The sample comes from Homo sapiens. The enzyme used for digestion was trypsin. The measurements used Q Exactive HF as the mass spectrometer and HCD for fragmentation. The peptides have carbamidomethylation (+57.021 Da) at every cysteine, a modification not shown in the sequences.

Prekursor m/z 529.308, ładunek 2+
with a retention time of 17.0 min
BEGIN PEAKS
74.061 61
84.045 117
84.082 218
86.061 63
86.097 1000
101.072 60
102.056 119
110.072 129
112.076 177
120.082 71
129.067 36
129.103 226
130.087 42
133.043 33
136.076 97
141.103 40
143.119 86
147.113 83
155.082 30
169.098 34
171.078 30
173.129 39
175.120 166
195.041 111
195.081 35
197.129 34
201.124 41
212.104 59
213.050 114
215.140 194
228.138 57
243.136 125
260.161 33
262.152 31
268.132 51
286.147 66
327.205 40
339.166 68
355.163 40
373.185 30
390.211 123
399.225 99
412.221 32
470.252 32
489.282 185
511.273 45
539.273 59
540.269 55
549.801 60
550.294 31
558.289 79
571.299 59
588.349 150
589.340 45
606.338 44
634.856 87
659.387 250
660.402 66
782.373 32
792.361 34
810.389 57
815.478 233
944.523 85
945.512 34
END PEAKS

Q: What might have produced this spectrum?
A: IEK[Formyl]AVVSQR (strong)

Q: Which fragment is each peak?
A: 175.120 y1 | 390.211 y3 | 489.282 y4 | 588.349 y5 | 659.387 y6 | 815.478 y7 | 944.523 y8 | 243.136 b2 | 399.225 b3 | 373.185 y3-17 | 215.140 a2 | 228.138 int K[Formyl]A | 327.205 int K[Formyl]AV | 84.045 imm(E-18) | 86.097 imm(L/I) | 101.072 imm(Q) | 102.056 imm(E)

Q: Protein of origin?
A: Endoplasmin (HSP90B1, P14625), residues 631 to 639.